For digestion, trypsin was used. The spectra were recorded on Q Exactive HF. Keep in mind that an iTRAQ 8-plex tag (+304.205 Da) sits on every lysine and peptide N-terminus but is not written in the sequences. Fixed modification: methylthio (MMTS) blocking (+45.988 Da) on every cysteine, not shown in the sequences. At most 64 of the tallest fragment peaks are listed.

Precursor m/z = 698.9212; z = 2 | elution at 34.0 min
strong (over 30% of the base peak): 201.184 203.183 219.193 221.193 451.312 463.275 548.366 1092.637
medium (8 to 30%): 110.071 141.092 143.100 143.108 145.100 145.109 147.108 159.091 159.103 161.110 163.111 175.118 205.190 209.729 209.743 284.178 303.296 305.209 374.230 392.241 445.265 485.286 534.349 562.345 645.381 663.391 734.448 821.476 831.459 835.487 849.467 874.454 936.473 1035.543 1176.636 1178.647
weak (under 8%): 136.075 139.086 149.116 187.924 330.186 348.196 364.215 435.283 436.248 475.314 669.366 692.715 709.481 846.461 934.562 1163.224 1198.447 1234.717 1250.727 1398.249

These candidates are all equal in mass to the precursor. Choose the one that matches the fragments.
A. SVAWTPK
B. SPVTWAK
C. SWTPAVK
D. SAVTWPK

Option D. For the b and y ions, the match counts are 6 for A, 2 for B, 2 for C and 10 for D.

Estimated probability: 99%
Peak labels: 451.312 y1 | 548.366 y2 | 734.448 y3 | 835.487 y4 | 934.562 y5 | 392.241 b1 | 463.275 b2 | 562.345 b3 | 663.391 b4 | 849.467 b5 | 445.265 b2-H2O | 645.381 b4-H2O | 831.459 b5-H2O | 435.283 a2 | 534.349 a3 | 821.476 a5 | 159.091 imm(W) | 305.209 tag ion